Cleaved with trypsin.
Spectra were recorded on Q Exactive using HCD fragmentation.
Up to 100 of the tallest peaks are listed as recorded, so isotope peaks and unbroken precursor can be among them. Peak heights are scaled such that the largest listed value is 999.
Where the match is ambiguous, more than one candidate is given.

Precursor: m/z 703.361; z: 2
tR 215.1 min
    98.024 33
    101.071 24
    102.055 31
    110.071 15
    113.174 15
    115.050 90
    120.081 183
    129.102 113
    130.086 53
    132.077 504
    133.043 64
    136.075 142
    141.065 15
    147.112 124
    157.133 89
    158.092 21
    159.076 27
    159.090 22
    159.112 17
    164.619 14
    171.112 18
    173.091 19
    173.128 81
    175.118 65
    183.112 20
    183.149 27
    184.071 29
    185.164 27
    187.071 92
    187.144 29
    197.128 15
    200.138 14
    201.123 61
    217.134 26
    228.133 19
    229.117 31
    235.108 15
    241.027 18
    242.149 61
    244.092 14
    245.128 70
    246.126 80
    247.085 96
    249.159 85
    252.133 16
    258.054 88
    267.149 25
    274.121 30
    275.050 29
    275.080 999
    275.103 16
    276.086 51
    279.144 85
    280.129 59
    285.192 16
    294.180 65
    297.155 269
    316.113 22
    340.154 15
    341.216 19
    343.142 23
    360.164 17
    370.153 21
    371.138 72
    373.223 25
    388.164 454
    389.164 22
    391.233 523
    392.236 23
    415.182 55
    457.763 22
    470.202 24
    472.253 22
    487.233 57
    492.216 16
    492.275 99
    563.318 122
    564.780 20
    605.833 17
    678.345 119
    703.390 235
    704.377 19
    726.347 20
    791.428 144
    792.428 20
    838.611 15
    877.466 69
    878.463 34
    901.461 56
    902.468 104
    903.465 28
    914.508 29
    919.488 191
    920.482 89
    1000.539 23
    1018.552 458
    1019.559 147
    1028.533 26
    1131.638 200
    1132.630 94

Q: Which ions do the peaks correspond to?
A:
| m/z | ion |
|---|---|
| 101.071 | imm(Q) |
| 120.081 | imm(F) |
| 129.102 | y1-H2O |
| 130.086 | y1-NH3 |
| 133.043 | imm(C(cam)) |
| 147.112 | y1 |
| 159.076 | int. DA-CO |
| 173.091 | int. AT |
| 187.071 | int. DA |
| 200.138 | int. VQ-CO |
| 201.123 | int. ID-CO |
| 217.134 | int. PF-CO |
| 228.133 | int. VQ |
| 229.117 | int. ID |
| 242.149 | int. QI |
| 245.128 | int. PF |
| 246.126 | int. C(cam)I-CO |
| 247.085 | a2 |
| 258.054 | b2-NH3 |
| 274.121 | int. C(cam)I |
| 275.080 | b2 |
| 276.086 | b2+i |
| 294.180 | y2 |
| 341.216 | int. IVQ |
| 370.153 | b3-H2O |
| 371.138 | b3-NH3 |
| 373.223 | y3-H2O |
| 388.164 | b3 |
| 389.164 | b3+i |
| 391.233 | y3 |
| 392.236 | y3+i |
| 470.202 | b4-NH3 |
| 487.233 | b4 |
| 563.318 | y5 |
| 678.345 | y6 |
| 791.428 | y7 |
| 792.428 | y7+i |
| 919.488 | y8 |
| 1000.539 | y9-H2O |
| 1018.552 | y9 |
| 1019.559 | y9+i |
| 1131.638 | y10 |

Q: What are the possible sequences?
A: NC(cam)IVQIDATPFK
Chance of being right: 99%

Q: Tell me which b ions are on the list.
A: b2, b3 and b4.